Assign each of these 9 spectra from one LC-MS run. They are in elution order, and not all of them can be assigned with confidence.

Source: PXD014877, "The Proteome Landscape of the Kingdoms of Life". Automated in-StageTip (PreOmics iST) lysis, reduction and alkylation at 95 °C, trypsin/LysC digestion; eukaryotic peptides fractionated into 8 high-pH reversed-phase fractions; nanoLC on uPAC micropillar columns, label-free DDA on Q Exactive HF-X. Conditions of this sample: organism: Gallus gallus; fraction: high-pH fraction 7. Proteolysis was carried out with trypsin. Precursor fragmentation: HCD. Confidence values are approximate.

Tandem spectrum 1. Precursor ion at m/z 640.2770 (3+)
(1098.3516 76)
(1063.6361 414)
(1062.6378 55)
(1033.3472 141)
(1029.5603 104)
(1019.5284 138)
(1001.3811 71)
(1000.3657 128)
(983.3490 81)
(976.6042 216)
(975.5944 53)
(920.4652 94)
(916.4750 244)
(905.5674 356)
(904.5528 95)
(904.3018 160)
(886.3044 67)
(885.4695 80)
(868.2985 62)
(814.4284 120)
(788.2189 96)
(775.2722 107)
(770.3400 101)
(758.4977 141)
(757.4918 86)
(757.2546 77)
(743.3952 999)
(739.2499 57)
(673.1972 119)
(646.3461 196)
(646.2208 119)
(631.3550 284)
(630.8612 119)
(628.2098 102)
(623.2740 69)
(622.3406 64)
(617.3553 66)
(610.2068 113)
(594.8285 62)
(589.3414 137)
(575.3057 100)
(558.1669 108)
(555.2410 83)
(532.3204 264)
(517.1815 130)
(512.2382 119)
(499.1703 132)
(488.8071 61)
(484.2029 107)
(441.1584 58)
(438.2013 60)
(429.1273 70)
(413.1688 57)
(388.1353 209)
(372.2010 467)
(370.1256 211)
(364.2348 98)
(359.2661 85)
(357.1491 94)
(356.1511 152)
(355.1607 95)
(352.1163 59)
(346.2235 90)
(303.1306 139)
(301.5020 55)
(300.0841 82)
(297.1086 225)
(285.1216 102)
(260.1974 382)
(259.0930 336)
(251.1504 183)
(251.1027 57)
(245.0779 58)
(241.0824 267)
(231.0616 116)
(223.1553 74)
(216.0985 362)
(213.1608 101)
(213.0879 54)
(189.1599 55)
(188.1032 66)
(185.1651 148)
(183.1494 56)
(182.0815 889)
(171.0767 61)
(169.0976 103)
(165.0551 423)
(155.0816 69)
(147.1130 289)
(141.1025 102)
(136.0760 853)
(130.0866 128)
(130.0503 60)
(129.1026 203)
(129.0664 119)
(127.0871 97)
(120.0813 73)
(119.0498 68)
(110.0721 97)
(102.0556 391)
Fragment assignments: [(102.0556, "a1+"), (129.1026, "y1-H2O+"), (130.0866, "y1-NH3+"), (147.1130, "y1+"), (241.0824, "b2-H2O+"), (259.0930, "b2+"), (370.1256, "b3-H2O+"), (388.1353, "b3+"), (499.1703, "b4-H2O+"), (517.1815, "b4+"), (628.2098, "b5-H2O+"), (646.2208, "b5+"), (757.2546, "b6-H2O+"), (775.2722, "b6+"), (885.4695, "y7+"), (886.3044, "b7-H2O+"), (904.3018, "b7+"), (1033.3472, "b8+")]
Peptide: EEEEEEEEEEPVQRK with an M+1 precursor
Chance of being right: 99%
Lower-ranked matches: none
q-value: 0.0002; Species: Danio rerio

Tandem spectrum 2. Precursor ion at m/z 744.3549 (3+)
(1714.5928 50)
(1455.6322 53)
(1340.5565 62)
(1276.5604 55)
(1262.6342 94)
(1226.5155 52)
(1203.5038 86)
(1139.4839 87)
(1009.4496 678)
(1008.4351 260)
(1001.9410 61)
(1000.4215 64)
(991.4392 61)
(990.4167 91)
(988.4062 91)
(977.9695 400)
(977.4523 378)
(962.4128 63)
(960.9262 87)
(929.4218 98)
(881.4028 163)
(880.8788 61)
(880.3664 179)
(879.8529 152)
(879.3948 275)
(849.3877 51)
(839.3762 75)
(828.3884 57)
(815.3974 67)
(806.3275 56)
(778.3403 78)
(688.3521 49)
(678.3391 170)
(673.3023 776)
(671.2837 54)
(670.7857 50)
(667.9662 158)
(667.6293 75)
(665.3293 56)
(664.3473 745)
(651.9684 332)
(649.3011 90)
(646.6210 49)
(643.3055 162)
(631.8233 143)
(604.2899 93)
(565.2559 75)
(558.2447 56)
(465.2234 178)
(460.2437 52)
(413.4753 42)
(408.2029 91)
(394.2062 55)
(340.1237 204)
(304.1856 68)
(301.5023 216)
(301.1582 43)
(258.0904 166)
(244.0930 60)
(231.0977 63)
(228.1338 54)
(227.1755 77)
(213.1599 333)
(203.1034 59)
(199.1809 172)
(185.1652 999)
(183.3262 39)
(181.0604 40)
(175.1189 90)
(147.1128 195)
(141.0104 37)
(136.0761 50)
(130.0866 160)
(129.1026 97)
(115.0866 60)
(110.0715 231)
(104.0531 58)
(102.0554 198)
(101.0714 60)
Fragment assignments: [(102.0554, "E immonium"), (104.0531, "M immonium"), (110.0715, "H immonium"), (129.1026, "y1-H2O+"), (130.0866, "y1-NH3+"), (136.0761, "Y immonium"), (147.1128, "y1+"), (185.1652, "a2+"), (213.1599, "b2+"), (565.2559, "internal-PC[+57.0215]GHL"), (670.7857, "y10++"), (671.2837, "y10++ M+1"), (673.3023, "y16+++"), (678.3391, "internal-PC[+57.0215]GHLL"), (828.3884, "y6+"), (839.3762, "b14-NH3++"), (960.9262, "y15++"), (977.4523, "y16-CH4SO++"), (988.4062, "y7+"), (1009.4496, "y16++"), (1203.5038, "y9+"), (1276.5604, "y10-CH4SO+"), (1340.5565, "y10+")]
Peptide: VLPC[+57.0215]GHLLHNTC[+57.0215]YEEM[+15.9949]LK with an M+1 precursor
Chance of being right: 90%
Lower-ranked matches: none
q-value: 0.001; Species: Gallus gallus

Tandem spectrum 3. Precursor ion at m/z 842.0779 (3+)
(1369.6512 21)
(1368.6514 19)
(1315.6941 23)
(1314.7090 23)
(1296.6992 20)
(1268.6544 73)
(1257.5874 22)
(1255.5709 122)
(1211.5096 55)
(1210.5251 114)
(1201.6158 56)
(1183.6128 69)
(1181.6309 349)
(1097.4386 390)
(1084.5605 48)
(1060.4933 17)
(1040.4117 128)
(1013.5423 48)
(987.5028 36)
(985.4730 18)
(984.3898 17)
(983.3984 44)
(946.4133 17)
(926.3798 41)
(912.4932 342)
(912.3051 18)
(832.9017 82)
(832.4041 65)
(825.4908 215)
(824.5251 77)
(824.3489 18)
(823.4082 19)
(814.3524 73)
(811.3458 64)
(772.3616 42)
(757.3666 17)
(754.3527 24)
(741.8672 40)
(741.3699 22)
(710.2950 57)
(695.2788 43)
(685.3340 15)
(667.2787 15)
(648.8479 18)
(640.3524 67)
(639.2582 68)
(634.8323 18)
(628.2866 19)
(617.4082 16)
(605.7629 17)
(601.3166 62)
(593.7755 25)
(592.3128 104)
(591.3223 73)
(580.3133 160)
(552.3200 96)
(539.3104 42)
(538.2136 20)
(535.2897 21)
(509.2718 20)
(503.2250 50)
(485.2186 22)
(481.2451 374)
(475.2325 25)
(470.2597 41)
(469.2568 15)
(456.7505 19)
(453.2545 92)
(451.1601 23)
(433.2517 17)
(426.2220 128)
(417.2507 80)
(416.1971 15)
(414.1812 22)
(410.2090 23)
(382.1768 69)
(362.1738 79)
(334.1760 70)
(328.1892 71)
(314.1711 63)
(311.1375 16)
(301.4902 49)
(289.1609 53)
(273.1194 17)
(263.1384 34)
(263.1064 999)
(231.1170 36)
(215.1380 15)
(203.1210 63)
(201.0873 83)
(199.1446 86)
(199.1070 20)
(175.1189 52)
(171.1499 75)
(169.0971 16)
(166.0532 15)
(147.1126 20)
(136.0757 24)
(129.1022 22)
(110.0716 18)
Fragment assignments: [(129.1022, "y1-H2O+"), (147.1126, "y1+"), (171.1499, "a2+"), (199.1446, "b2+"), (328.1892, "b3+"), (538.2136, "y4+"), (592.3128, "b11-H2O++"), (601.3166, "b11++"), (605.7629, "y12++"), (639.2582, "y5+"), (648.8479, "b12-H2O++"), (710.2950, "y6+"), (811.3458, "y7+"), (926.3798, "y8+"), (983.3984, "y9+"), (987.5028, "b9+"), (1040.4117, "y10+"), (1097.4386, "y11+"), (1183.6128, "b11-H2O+"), (1201.6158, "b11+"), (1210.5251, "y12+"), (1296.6992, "b12-H2O+"), (1314.7090, "b12+")]
Peptide: VVEVTGK[+57.0215]GC[+57.0215]ITIIGGGDTATC[+57.0215]C[+57.0215]AK
Chance of being right: 70%
Lower-ranked matches: other 30%

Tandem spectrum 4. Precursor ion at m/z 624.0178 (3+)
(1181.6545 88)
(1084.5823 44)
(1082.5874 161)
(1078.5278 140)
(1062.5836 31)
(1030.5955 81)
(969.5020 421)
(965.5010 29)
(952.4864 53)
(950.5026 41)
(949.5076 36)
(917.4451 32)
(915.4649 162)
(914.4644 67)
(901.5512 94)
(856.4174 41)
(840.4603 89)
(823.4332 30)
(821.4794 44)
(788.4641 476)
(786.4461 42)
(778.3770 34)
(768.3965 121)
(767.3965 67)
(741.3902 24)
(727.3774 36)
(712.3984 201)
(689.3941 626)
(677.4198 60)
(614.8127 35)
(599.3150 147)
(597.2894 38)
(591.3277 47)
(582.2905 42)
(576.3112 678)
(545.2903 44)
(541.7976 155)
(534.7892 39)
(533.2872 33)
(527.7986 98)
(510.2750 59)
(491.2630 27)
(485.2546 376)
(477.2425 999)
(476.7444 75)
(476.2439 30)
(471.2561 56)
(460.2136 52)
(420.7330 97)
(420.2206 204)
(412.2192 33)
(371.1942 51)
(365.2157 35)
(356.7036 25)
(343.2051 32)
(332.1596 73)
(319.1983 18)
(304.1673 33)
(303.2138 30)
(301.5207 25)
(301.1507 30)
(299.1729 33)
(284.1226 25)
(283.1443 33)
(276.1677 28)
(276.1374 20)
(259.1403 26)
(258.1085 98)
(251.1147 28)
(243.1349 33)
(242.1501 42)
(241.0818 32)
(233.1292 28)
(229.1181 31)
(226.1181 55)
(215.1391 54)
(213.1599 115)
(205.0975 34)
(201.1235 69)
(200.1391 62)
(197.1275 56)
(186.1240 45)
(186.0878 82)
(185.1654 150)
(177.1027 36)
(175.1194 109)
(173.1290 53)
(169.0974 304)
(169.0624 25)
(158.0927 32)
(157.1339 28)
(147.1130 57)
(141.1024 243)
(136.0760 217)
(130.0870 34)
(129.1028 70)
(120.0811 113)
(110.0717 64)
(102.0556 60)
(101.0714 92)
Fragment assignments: [(101.0714, "Q immonium"), (102.0556, "E immonium"), (158.0927, "y1-NH3+"), (175.1194, "y1+"), (185.1654, "internal-IV-CO"), (186.0878, "internal-GQ"), (201.1235, "a2+"), (213.1599, "internal-IV"), (215.1391, "internal-EI-CO"), (229.1181, "b2+"), (242.1501, "internal-QI"), (243.1349, "internal-EI"), (258.1085, "internal-QE"), (259.1403, "y2-NH3+"), (276.1677, "y2+"), (299.1729, "internal-GQI"), (301.1507, "internal-DK[+57.0215]"), (356.7036, "b6++"), (371.1942, "internal-IQE"), (412.2192, "b7-NH3++"), (420.2206, "y4+"), (420.7330, "b7++"), (460.2136, "y5-NH3+"), (471.2561, "b4+"), (476.2439, "b8-H2O++"), (476.7444, "b8-NH3++"), (477.2425, "y5+"), (485.2546, "b8++"), (533.2872, "b9-NH3++"), (541.7976, "b9++"), (576.3112, "y6+"), (582.2905, "b5-NH3+"), (591.3277, "b10++"), (599.3150, "b5+"), (689.3941, "y7+"), (712.3984, "b6+"), (788.4641, "y8+"), (823.4332, "b7-NH3+"), (840.4603, "b7+"), (901.5512, "y9+"), (969.5020, "b8+"), (1030.5955, "y10+"), (1082.5874, "b9+"), (1181.6545, "b10+")]
Peptide: LDK[+57.0215]GQIQEIVLVGGSTR
Chance of being right: 70%
Lower-ranked matches: other 30%

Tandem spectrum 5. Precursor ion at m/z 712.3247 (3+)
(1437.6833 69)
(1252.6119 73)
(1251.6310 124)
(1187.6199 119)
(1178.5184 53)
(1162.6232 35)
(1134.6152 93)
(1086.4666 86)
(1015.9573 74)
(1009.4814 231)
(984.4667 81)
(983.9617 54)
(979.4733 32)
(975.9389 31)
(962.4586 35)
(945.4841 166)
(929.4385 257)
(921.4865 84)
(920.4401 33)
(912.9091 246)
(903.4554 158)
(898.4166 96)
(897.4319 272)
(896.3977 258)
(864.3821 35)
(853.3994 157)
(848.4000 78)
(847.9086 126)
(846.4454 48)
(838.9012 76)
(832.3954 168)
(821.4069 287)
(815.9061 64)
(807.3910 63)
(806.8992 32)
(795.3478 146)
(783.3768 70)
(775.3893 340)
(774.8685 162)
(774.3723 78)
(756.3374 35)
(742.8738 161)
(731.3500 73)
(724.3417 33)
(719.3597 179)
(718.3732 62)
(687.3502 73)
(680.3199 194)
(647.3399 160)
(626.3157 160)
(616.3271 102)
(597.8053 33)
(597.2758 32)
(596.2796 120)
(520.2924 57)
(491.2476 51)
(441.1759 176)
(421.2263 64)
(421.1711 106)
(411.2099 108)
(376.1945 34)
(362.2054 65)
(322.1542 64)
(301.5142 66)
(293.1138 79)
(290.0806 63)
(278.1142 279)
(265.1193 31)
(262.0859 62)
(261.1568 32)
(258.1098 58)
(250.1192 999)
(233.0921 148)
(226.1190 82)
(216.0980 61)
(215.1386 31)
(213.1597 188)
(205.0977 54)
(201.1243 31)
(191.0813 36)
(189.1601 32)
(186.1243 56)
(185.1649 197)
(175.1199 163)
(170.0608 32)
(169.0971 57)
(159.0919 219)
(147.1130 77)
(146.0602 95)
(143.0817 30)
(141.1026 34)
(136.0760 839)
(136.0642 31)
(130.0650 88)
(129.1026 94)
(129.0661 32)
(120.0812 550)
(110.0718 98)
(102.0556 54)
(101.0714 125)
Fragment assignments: [(101.0714, "Q immonium"), (102.0556, "E immonium"), (136.0760, "Y immonium"), (159.0919, "W immonium"), (175.1199, "y1+"), (215.1386, "internal-LT"), (250.1192, "a2+"), (258.1098, "internal-EQ"), (265.1193, "internal-YE-CO"), (278.1142, "b2+"), (293.1138, "internal-YE"), (322.1542, "y2+"), (421.1711, "internal-YEQ"), (421.2263, "y3+"), (441.1759, "b3+"), (520.2924, "y4+"), (597.8053, "y9++"), (616.3271, "y5-CH4SO+"), (626.3157, "y10++"), (680.3199, "y5+"), (687.3502, "y11-CH4SO++"), (719.3597, "y11++"), (731.3500, "y6-CH4SO+"), (774.3723, "y12-H2O++"), (774.8685, "y12-NH3++"), (783.3768, "y12++"), (795.3478, "y6+"), (815.9061, "y13-CH4SO++"), (832.3954, "y7-CH4SO+"), (838.9012, "y13-H2O++"), (847.9086, "y13++"), (896.3977, "y7+"), (897.4319, "y14-CH4SO++"), (898.4166, "b14-H2O++"), (920.4401, "y14-H2O++"), (929.4385, "y14++"), (945.4841, "y8-CH4SO+"), (1009.4814, "y8+"), (1187.6199, "y10-CH4SO+"), (1251.6310, "y10+"), (1437.6833, "y11+")]
Peptide: NYYEQWGK[+57.0215]LTDC[+57.0215]VVM[+15.9949]R
Chance of being right: 90%
Lower-ranked matches: none
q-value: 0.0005

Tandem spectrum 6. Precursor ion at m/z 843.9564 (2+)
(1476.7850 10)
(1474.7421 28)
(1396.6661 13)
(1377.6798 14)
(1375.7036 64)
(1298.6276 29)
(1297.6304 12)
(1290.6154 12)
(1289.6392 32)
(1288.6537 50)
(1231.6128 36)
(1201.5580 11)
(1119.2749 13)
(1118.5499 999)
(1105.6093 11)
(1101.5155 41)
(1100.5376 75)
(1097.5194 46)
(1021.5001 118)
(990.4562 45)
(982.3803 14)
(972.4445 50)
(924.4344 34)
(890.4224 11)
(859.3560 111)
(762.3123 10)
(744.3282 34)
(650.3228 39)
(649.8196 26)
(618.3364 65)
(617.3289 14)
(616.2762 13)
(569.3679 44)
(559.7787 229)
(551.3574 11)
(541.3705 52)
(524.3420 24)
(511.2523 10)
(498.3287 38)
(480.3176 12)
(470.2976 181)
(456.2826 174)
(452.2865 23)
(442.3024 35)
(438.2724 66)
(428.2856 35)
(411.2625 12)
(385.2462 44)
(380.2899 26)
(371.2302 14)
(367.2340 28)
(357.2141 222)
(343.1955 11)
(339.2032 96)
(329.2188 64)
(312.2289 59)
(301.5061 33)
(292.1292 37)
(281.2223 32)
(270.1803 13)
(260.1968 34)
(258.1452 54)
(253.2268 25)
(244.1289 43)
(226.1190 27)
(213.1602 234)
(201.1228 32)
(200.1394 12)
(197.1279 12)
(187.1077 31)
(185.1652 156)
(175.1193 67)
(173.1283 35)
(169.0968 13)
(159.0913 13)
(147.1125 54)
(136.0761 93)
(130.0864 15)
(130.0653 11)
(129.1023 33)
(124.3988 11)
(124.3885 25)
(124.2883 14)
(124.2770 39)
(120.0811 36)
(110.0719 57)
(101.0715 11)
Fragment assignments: [(101.0715, "Q immonium"), (129.1023, "y1-H2O+"), (130.0864, "y1-NH3+"), (147.1125, "y1+"), (159.0913, "W immonium"), (169.0968, "internal-VS-H2O"), (185.1652, "a2+"), (187.1077, "internal-VS"), (213.1602, "b2+"), (226.1190, "internal-VSG-H2O"), (244.1289, "internal-VSG"), (258.1452, "internal-SGL"), (260.1968, "y2+"), (312.2289, "b3+"), (357.2141, "y3-H2O+"), (428.2856, "a5+"), (438.2724, "b5-H2O+"), (456.2826, "b5+"), (511.2523, "y9++"), (541.3705, "a6+"), (551.3574, "b6-H2O+"), (559.7787, "y10++"), (569.3679, "b6+"), (616.2762, "internal-PPSGSW[+3.9949]"), (924.4344, "y8+"), (1021.5001, "y9+"), (1100.5376, "y10-H2O+"), (1101.5155, "y10-NH3+"), (1118.5499, "y10+"), (1288.6537, "y12+"), (1375.7036, "y13+"), (1474.7421, "y14+")]
Peptide: VIVSGLPPSGSW[+3.9949]QDLK
Chance of being right: 60%
Lower-ranked matches: VLVSGLPPSGSW[+3.9949]QDLK 20%; other 20%
The I/L forms fit the peaks equally well.

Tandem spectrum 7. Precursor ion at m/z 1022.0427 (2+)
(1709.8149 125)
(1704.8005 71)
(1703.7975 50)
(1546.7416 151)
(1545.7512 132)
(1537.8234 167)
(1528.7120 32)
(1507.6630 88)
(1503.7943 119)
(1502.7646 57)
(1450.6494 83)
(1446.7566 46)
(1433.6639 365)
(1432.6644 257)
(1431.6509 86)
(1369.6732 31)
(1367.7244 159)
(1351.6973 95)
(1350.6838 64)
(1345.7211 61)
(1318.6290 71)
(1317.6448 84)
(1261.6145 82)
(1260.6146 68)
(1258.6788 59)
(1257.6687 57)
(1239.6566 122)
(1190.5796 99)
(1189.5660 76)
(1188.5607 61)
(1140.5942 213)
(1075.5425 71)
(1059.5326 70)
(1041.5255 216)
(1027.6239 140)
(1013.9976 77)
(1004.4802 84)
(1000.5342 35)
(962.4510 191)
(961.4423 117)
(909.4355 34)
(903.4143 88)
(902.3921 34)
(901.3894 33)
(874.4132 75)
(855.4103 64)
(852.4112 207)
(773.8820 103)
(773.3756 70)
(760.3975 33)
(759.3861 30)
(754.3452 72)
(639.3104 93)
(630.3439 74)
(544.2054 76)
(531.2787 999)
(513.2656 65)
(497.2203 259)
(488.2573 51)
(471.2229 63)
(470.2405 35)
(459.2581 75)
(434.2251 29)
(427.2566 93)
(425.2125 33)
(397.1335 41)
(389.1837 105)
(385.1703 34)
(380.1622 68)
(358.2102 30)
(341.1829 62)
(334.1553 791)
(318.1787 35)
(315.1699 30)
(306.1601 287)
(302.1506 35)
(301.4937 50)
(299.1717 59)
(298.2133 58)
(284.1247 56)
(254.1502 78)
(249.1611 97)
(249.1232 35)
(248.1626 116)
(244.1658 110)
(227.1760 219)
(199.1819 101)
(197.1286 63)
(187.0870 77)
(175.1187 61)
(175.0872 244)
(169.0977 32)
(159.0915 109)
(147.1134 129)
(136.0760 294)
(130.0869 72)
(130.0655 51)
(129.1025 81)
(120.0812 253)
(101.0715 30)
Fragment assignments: none
Peptide: no reliable match

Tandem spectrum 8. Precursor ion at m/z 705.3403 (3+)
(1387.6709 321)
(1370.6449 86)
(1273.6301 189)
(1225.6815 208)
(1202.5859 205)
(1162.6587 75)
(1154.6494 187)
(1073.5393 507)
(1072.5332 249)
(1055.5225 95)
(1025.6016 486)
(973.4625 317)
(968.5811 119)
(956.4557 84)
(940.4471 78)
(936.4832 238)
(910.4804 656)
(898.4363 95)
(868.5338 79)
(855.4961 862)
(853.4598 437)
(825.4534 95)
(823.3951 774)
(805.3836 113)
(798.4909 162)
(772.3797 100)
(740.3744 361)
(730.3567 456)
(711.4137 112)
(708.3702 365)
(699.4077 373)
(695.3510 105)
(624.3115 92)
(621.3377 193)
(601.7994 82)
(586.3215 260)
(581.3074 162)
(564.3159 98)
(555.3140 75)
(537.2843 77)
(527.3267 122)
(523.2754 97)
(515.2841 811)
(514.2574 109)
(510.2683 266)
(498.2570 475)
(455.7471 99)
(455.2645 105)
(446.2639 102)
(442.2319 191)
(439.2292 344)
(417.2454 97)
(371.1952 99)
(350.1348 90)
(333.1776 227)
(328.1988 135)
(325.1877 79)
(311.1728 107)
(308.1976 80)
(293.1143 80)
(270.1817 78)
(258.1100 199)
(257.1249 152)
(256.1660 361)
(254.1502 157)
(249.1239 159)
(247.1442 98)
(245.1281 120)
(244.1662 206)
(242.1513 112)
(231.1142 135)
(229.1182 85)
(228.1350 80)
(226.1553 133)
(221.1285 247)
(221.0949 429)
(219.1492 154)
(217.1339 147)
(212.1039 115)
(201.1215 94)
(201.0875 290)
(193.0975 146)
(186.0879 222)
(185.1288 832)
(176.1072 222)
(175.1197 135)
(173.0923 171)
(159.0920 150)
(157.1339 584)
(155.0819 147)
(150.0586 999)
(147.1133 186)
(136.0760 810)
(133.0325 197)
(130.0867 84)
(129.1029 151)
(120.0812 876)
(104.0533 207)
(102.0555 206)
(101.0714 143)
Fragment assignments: [(102.0555, "a1+"), (104.0533, "M immonium"), (129.1029, "y1-H2O+"), (130.0867, "y1-NH3+"), (136.0760, "Y immonium"), (147.1133, "y1+"), (293.1143, "b2+"), (455.7471, "b7++"), (601.7994, "b9++"), (740.3744, "b5+"), (853.4598, "b6+"), (910.4804, "b7+"), (1073.5393, "b8+"), (1202.5859, "b9+")]
Peptide: EYYRKLGYELDGPYMSK with an M+2 precursor
Chance of being right: 60%
Lower-ranked matches: other 40%

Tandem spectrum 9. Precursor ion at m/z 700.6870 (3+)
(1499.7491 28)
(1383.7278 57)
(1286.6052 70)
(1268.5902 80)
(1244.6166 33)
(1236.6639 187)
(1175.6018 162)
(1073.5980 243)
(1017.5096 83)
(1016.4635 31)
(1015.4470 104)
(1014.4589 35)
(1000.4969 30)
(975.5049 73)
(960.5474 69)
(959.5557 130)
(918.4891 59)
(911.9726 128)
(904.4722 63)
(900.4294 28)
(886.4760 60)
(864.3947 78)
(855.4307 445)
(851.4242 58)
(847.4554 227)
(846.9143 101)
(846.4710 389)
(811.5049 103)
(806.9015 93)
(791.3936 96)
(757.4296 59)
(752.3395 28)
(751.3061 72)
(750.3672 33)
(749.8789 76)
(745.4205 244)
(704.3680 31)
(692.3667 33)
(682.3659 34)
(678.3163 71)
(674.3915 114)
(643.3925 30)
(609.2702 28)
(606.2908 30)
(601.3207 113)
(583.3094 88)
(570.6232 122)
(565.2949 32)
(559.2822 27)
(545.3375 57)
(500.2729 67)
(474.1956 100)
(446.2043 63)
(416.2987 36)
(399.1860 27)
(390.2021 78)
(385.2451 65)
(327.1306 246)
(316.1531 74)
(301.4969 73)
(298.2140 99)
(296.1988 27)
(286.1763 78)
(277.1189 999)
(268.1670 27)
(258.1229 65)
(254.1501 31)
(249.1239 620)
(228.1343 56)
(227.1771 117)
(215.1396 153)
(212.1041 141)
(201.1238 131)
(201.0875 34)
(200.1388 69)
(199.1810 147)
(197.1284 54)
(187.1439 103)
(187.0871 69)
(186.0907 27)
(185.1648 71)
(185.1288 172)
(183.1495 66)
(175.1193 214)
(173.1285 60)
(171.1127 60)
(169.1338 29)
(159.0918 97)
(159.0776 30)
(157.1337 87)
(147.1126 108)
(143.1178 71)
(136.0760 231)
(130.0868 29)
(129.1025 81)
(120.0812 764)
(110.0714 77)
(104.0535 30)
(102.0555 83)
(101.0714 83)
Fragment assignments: [(102.0555, "E immonium"), (120.0812, "F immonium"), (136.0760, "Y immonium"), (175.1193, "y1+"), (187.1439, "internal-LT-CO"), (197.1284, "internal-LT-H2O"), (200.1388, "y3-NH3++"), (201.0875, "internal-AE"), (212.1041, "internal-PN"), (215.1396, "internal-LT"), (228.1343, "internal-NL"), (249.1239, "a2+"), (268.1670, "internal-LTA-H2O"), (277.1189, "b2+"), (286.1763, "internal-LTA"), (327.1306, "internal-PND"), (390.2021, "b3+"), (416.2987, "y3+"), (474.1956, "internal-PNDF"), (500.2729, "internal-EEIK"), (545.3375, "y4+"), (570.6232, "y14+++"), (674.3915, "y5+"), (692.3667, "y11++"), (745.4205, "y6+"), (749.8789, "y12++"), (751.3061, "internal-PNDFYN"), (806.9015, "y13++"), (846.4710, "y7+"), (846.9143, "y14-NH3++"), (855.4307, "y14++"), (911.9726, "y15++"), (959.5557, "y8+"), (1073.5980, "y9+"), (1236.6639, "y10+"), (1383.7278, "y11+")]
Peptide: FELPNDFYNLTAEEIKR with an M+1 precursor
Chance of being right: 99%
Lower-ranked matches: none
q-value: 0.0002; Species: Gallus gallus